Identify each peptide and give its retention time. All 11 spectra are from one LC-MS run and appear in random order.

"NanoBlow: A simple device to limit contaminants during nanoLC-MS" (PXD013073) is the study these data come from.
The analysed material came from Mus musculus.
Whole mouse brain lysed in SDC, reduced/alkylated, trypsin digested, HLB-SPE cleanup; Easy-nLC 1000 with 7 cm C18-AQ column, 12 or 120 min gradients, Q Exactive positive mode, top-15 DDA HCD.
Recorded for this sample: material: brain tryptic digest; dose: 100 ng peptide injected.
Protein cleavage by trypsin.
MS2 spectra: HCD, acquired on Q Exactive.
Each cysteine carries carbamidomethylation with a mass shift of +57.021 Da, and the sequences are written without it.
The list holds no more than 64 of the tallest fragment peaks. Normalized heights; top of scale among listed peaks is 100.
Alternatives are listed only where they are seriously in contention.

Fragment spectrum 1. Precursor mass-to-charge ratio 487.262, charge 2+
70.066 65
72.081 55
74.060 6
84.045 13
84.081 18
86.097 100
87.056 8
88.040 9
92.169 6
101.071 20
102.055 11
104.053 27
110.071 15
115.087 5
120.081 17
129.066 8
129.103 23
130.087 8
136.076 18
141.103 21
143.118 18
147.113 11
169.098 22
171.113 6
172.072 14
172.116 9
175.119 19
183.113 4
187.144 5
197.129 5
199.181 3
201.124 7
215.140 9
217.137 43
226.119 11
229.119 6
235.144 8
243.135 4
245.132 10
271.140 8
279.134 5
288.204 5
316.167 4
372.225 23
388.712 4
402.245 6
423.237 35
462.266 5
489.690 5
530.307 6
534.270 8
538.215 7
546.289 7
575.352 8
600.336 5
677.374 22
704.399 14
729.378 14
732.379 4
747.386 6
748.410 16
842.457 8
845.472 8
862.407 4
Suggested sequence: GAPAFQLNR, 90%
Peaks accounted for:
70.066  P immonium
84.045  Q-NH3 immonium
86.097  L/I immonium
87.056  N immonium
101.071  a2
120.081  F immonium
129.066  b2
175.119  y1
226.119  b3
316.167  int(PAF)
402.245  y3
423.237  y7 2+
530.307  y4
677.374  y5
748.410  y6
845.472  y7
RT (min): 40.8

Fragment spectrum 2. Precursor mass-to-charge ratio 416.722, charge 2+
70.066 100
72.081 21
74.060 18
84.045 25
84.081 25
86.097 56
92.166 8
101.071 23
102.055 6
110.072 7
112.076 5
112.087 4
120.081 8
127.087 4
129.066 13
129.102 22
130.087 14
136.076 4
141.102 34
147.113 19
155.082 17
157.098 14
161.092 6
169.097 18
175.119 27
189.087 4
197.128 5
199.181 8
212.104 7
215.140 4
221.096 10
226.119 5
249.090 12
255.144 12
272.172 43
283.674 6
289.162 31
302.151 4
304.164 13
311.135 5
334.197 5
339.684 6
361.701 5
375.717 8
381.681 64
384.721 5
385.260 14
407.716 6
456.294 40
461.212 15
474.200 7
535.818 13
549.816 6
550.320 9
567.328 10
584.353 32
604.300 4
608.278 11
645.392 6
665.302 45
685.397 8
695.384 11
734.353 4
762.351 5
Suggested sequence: M[Oxidation]TQALPR, 99%
Peaks accounted for:
70.066  P immonium
74.060  T immonium
84.045  Q-NH3 immonium
86.097  L/I immonium
101.071  Q immonium
112.087  R-NH3 immonium
175.119  y1
221.096  a2
249.090  b2
255.144  y2-NH3
272.172  y2
334.197  y6-H2O 2+
384.721  parent-CH4SO 2+
385.260  y3
407.716  parent-H2O 2+
456.294  y4
567.328  y5-NH3
584.353  y5
685.397  y6
Probable co-eluting peptide: APGFGDNR/2 at m/z 417.20, with b2 169.097, b3 226.119, y2 289.162, y4 461.212, y5 608.278, y6 665.302, y7 762.351
RT (min): 17.9

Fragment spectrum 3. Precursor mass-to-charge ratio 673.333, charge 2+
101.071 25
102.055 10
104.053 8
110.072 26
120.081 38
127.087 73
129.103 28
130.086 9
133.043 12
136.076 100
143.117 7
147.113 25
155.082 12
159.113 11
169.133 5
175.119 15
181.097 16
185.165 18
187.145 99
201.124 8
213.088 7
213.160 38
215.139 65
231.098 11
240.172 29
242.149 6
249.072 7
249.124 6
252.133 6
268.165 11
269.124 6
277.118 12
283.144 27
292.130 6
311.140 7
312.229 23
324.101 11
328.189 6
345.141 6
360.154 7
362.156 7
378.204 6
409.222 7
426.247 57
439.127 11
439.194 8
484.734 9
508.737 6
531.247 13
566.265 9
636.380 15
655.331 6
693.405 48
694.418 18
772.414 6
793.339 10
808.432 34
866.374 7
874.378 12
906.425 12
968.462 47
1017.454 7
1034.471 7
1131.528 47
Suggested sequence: TLYCDGPLPGPR, 99%
Peaks accounted for:
127.087  int(GP-CO)
133.043  C(cam) immonium
136.076  Y immonium
155.082  int(GP)
175.119  y1
187.145  a2
215.139  b2
252.133  int(PGP)
268.165  int(GPL)
324.101  int(YC)
378.204  b3
409.222  y4-NH3
426.247  y4
439.127  int(YCD)
484.734  y9 2+
566.265  y10 2+
636.380  y6
693.405  y7
808.432  y8
968.462  y9
1131.528  y10
RT (min): 50.8

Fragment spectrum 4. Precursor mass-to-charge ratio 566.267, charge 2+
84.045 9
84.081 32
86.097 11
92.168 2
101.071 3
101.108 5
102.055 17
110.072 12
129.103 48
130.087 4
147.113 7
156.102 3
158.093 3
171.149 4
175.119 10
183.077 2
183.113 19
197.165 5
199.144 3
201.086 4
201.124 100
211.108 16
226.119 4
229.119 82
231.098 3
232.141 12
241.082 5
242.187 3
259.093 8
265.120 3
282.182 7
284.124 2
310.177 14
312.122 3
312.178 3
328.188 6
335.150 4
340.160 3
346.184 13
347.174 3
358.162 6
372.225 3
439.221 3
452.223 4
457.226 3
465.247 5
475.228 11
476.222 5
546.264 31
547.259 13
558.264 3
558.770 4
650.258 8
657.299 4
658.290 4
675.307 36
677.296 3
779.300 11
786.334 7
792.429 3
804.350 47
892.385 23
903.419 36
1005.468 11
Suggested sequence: EVVEEAENGR, 99%
Peaks accounted for:
84.045  E-H2O immonium
102.055  a1
158.093  y1-NH3
171.149  int(VV-CO)
175.119  y1
183.077  int(EA-H2O)
199.144  int(VV)
201.086  int(EA)
201.124  a2
211.108  b2-H2O
229.119  b2
231.098  int(EE-CO)
232.141  y2
241.082  int(EE-H2O)
259.093  int(EE)
265.120  y5-NH3 2+
310.177  b3-H2O
328.188  b3
346.184  y3
358.162  int(VEE)
439.221  b4-H2O
457.226  b4
475.228  y4
546.264  y5
675.307  y6
786.334  y7-H2O
804.350  y7
903.419  y8
RT (min): 18.3

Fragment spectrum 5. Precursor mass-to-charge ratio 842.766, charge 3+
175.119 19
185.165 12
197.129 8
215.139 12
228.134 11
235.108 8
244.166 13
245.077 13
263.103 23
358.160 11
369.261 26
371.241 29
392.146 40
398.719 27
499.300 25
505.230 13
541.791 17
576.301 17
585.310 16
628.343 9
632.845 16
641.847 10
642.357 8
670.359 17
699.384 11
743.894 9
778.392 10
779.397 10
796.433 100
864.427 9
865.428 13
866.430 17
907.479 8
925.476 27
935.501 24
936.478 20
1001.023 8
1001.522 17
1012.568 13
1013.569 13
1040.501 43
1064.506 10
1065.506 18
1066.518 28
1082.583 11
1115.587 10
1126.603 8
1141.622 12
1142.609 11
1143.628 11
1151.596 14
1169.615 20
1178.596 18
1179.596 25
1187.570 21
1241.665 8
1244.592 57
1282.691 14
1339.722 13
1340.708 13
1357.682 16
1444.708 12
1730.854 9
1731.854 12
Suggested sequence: VLRPPGGGSNFSLGFDEPAEQPVR, 99%
Peaks accounted for:
175.119  y1
185.165  a2
197.129  int(PV)
235.108  int(FS)
245.077  int(DE)
369.261  b3
371.241  y3
398.719  y7 2+
499.300  y4
541.791  b11 2+
576.301  b12-H2O 2+
585.310  b12 2+
628.343  y5
632.845  b13-H2O 2+
641.847  b13 2+
670.359  b14 2+
699.384  y6
743.894  b15 2+
796.433  y7
925.476  y8
935.501  b10
1040.501  y9
1082.583  b11
1151.596  b12-H2O
1169.615  b12
1187.570  y10
1244.592  y11
1282.691  b13
1339.722  b14
1357.682  y12
1444.708  y13
1730.854  b17
1731.854  b17 isotope
Probable co-eluting peptide: FDEILEASDGIM[Oxidation]VAR/2 at m/z 841.42, with b2 263.103, b3 392.146, b4 505.230, y8 864.427, y10 1064.506
RT (min): 70.5

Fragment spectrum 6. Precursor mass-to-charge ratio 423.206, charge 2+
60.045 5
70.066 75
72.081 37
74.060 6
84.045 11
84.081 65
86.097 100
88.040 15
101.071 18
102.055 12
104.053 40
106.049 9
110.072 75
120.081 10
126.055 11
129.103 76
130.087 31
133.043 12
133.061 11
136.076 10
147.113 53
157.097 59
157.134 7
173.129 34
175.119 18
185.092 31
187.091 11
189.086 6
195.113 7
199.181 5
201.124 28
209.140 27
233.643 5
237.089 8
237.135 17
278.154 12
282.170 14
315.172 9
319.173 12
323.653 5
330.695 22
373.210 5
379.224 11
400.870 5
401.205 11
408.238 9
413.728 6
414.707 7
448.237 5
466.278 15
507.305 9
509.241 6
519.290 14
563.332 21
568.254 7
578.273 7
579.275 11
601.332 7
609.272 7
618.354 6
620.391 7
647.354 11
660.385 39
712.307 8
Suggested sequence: HVAMEMK, 90%
Peaks accounted for:
72.081  V immonium
84.045  E-H2O immonium
84.081  K-NH3 immonium
102.055  E immonium
104.053  M immonium
110.072  H immonium
129.103  y1-H2O
130.087  y1-NH3
147.113  y1
209.140  a2
237.135  b2
278.154  y2
568.254  b5
609.272  y5
RT (min): 16.2

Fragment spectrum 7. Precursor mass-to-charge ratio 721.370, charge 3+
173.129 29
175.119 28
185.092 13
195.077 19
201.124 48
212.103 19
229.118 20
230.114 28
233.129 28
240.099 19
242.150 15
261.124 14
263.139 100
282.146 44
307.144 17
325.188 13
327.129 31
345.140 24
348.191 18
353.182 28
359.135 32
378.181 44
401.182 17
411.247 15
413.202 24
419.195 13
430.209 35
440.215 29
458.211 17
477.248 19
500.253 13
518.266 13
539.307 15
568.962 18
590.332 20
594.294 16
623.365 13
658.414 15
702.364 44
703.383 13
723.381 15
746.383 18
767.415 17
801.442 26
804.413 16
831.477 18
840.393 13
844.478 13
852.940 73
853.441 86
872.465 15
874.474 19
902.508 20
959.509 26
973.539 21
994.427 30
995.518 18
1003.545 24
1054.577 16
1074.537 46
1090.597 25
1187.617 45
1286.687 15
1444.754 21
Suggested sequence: QTDIPYGTVLDSAVYQHVR, 99%
Peaks accounted for:
175.119  y1
212.103  b2-H2O
230.114  b2
327.129  b3-H2O
345.140  b3
411.247  y3
419.195  int(PYGT)
440.215  b4-H2O
539.307  y4
702.364  y5
801.442  y6
804.413  y14 2+
852.940  y15 2+
853.441  y15 2+ isotope
872.465  y7
959.509  y8
1074.537  y9
1187.617  y10
1286.687  y11
1444.754  y13
RT (min): 74.7

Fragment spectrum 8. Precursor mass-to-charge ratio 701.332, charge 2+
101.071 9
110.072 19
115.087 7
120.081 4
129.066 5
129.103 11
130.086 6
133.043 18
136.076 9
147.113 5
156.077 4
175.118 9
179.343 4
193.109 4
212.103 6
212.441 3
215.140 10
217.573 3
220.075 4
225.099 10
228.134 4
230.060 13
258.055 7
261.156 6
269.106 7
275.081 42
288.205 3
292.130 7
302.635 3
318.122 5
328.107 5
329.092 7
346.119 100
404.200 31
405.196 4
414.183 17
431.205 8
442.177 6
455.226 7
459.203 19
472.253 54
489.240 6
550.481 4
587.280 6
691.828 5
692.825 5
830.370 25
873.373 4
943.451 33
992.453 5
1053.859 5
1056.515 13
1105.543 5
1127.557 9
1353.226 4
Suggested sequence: CNAIINEDPNNK, 99%
Peaks accounted for:
129.103  y1-H2O
130.086  y1-NH3
133.043  a1
147.113  y1
212.103  int(PN)
228.134  int(IN)
258.055  b2-NH3
261.156  y2
275.081  b2
318.122  a3
328.107  b3-H2O
329.092  b3-NH3
346.119  b3
431.205  a4
442.177  b4-NH3
455.226  y4-NH3
459.203  b4
472.253  y4
587.280  y5
830.370  y7
943.451  y8
RT (min): 29.4

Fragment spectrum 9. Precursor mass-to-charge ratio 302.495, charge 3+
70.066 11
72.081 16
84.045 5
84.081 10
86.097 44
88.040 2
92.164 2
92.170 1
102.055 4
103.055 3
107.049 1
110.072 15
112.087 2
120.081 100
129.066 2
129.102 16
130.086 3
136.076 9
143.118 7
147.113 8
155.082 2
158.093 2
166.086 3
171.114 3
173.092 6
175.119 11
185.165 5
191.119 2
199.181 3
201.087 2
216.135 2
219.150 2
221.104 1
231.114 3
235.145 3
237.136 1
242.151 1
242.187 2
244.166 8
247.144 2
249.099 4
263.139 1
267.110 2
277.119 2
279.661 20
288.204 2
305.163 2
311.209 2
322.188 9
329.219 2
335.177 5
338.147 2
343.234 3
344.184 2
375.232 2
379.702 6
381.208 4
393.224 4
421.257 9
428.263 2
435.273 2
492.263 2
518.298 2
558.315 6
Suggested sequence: FAEHVFR, 99%
Peaks accounted for:
72.081  V immonium
84.045  E-H2O immonium
102.055  E immonium
110.072  H immonium
112.087  R-NH3 immonium
120.081  F immonium
158.093  y1-NH3
173.092  int(AE-CO)
175.119  y1
191.119  a2
201.087  int(AE)
219.150  int(VF-CO)
237.136  int(HV)
247.144  int(VF)
249.099  int(EH-H2O)
267.110  int(EH)
279.661  y4 2+
305.163  y2-NH3
322.188  y2
335.177  y5-H2O 2+
338.147  int(AEH)
344.184  y5 2+
379.702  y6 2+
421.257  y3
558.315  y4
RT (min): 31.9

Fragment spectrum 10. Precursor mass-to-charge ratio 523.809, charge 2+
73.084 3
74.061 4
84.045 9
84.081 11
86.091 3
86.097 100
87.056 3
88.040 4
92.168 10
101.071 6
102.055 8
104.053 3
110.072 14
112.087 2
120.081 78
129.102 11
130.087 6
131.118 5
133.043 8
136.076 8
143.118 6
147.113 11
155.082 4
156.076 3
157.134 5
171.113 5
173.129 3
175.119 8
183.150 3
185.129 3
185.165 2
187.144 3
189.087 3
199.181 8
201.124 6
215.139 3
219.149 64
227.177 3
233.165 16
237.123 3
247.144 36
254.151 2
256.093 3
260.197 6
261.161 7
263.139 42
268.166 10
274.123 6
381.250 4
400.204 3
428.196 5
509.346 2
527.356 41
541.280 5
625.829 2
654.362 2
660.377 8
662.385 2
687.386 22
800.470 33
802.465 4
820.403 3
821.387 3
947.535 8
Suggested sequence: VFLCPGLLK, 99%
Peaks accounted for:
84.081  K-NH3 immonium
86.097  L/I immonium
120.081  F immonium
129.102  y1-H2O
130.087  y1-NH3
133.043  C(cam) immonium
143.118  int(GL-CO)
147.113  y1
155.082  int(PG)
171.113  int(GL)
199.181  int(LL-CO)
219.149  a2
227.177  int(LL)
233.165  int(FL-CO)
247.144  b2
260.197  y2
261.161  int(FL)
268.166  int(PGL)
274.123  int(LC)
381.250  int(PGLL)
428.196  int(LCPG)
527.356  y5
687.386  y6
800.470  y7
947.535  y8
RT (min): 70.9

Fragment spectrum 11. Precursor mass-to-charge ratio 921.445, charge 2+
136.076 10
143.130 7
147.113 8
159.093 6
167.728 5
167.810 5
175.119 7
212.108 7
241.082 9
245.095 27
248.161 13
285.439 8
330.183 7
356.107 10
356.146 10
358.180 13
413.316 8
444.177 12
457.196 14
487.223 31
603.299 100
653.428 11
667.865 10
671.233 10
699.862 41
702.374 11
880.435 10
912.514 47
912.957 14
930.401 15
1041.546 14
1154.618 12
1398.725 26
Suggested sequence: QEDAPM[Oxidation]IEPLVPEETK, 99%
Peaks accounted for:
147.113  y1
241.082  b2-NH3
245.095  int(PM[Oxidation])
248.161  y2
356.107  b3-NH3
356.146  int(PEE)
358.180  int(PM[Oxidation]I)
444.177  b4
457.196  int(PEET)
487.223  int(PM[Oxidation]IE)
603.299  y5
667.865  y12-CH4SO 2+
671.233  b6-NH3
699.862  y12 2+
702.374  y6
912.514  y8
930.401  b8
1041.546  y9
1154.618  y10
1398.725  y12
RT (min): 61.3